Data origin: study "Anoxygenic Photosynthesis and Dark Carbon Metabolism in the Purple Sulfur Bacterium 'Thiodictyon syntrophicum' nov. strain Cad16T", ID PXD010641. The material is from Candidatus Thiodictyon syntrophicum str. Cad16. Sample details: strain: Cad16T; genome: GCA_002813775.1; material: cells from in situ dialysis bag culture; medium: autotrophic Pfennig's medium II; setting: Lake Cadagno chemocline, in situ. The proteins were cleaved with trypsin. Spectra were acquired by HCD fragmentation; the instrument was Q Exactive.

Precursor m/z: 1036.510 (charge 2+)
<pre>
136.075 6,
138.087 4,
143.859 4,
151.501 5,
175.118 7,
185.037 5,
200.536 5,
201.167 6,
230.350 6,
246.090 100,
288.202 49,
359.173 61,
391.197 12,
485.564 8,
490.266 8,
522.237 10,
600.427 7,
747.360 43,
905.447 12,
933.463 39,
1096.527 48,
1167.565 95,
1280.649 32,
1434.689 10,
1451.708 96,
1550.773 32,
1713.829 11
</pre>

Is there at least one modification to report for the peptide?
Negative.

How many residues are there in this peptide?
18 residues.

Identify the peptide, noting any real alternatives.
MNIYVGNLAYSVTQDDLR - 0.99

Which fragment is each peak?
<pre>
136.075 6 imm. Y,
138.087 4 ?,
143.859 4 ?,
151.501 5 ?,
175.118 7 y1+,
185.037 5 ?,
200.536 5 ?,
201.167 6 ?,
230.350 6 ?,
246.090 100 b2+,
288.202 49 y2+,
359.173 61 b3+,
391.197 12 int NIY,
485.564 8 ?,
490.266 8 int NIYV,
522.237 10 b4+,
600.427 7 ?,
747.360 43 y6+,
905.447 12 b8+,
933.463 39 y8+,
1096.527 48 y9+,
1167.565 95 y10+,
1280.649 32 y11+,
1434.689 10 y13-NH3+,
1451.708 96 y13+,
1550.773 32 y14+,
1713.829 11 y15+
</pre>

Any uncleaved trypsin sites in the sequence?
It has none.

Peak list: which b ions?
b2, b3, b4 and b8.